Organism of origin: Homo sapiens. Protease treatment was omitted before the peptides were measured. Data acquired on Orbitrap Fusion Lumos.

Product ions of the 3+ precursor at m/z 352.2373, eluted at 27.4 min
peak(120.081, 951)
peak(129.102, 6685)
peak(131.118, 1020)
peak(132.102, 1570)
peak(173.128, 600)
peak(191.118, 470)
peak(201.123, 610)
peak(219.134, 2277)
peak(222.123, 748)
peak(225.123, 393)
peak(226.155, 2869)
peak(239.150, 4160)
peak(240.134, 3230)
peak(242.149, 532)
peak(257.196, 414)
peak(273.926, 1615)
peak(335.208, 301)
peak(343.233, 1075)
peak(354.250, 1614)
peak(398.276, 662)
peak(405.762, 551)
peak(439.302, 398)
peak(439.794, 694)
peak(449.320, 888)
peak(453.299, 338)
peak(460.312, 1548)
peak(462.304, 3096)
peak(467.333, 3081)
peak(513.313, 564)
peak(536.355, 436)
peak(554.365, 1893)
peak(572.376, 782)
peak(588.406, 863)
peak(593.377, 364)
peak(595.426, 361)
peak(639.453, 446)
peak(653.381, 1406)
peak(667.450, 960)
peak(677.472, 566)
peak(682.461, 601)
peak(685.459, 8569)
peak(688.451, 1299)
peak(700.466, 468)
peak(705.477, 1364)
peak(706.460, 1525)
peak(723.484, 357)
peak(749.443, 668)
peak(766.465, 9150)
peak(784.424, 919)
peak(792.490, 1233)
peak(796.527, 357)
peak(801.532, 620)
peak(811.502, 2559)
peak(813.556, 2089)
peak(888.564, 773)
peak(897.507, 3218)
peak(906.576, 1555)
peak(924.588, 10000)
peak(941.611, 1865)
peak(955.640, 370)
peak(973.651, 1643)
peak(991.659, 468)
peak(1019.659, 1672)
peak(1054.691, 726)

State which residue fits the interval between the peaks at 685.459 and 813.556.
Difference 128.097, in line with lysine (K) (residue mass 128.095).

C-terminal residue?
L/I (leucine or isoleucine).

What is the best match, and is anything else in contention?
LQKPKKISL
Probability correct: 99%

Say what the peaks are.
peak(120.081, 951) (unknown)
peak(129.102, 6685) (unknown)
peak(131.118, 1020) (unknown)
peak(132.102, 1570) (y1)
peak(173.128, 600) (unknown)
peak(191.118, 470) (unknown)
peak(201.123, 610) (y2-H2O)
peak(219.134, 2277) (y2)
peak(222.123, 748) (unknown)
peak(225.123, 393) (b2-NH3)
peak(226.155, 2869) (unknown)
peak(239.150, 4160) (unknown)
peak(240.134, 3230) (unknown)
peak(242.149, 532) (b2)
peak(257.196, 414) (unknown)
peak(273.926, 1615) (unknown)
peak(335.208, 301) (unknown)
peak(343.233, 1075) (y6^2+)
peak(354.250, 1614) (int(KPK))
peak(398.276, 662) (y7-H2O^2+)
peak(405.762, 551) (unknown)
peak(439.302, 398) (unknown)
peak(439.794, 694) (unknown)
peak(449.320, 888) (unknown)
peak(453.299, 338) (b8-H2O^2+)
peak(460.312, 1548) (y4)
peak(462.304, 3096) (b8^2+)
peak(467.333, 3081) (int(PKKI))
peak(513.313, 564) (unknown)
peak(536.355, 436) (unknown)
peak(554.365, 1893) (int(PKKIS))
peak(572.376, 782) (unknown)
peak(588.406, 863) (y5)
peak(593.377, 364) (unknown)
peak(595.426, 361) (unknown)
peak(639.453, 446) (unknown)
peak(653.381, 1406) (unknown)
peak(667.450, 960) (y6-H2O)
peak(677.472, 566) (unknown)
peak(682.461, 601) (unknown)
peak(685.459, 8569) (y6)
peak(688.451, 1299) (unknown)
peak(700.466, 468) (unknown)
peak(705.477, 1364) (b6-H2O)
peak(706.460, 1525) (b6-NH3)
peak(723.484, 357) (b6)
peak(749.443, 668) (unknown)
peak(766.465, 9150) (unknown)
peak(784.424, 919) (unknown)
peak(792.490, 1233) (unknown)
peak(796.527, 357) (y7-NH3)
peak(801.532, 620) (unknown)
peak(811.502, 2559) (unknown)
peak(813.556, 2089) (y7)
peak(888.564, 773) (unknown)
peak(897.507, 3218) (unknown)
peak(906.576, 1555) (b8-NH3)
peak(924.588, 10000) (y8-NH3)
peak(941.611, 1865) (y8)
peak(955.640, 370) (unknown)
peak(973.651, 1643) (unknown)
peak(991.659, 468) (unknown)
peak(1019.659, 1672) (unknown)
peak(1054.691, 726) (p)

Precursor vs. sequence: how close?
The calculated m/z is 352.2376, so the error is -0.9 ppm.

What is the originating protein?
Serine/threonine-protein kinase ATR (ATR, Q13535), residues 2306 to 2314.

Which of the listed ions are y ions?
y1, y2, y4, y5, y6, y7 and y8.

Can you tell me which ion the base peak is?
For m/z 924.588, the assignment is y8-NH3: the last 8 residues (QKPKKISL), charge 1+ after loss of ammonia.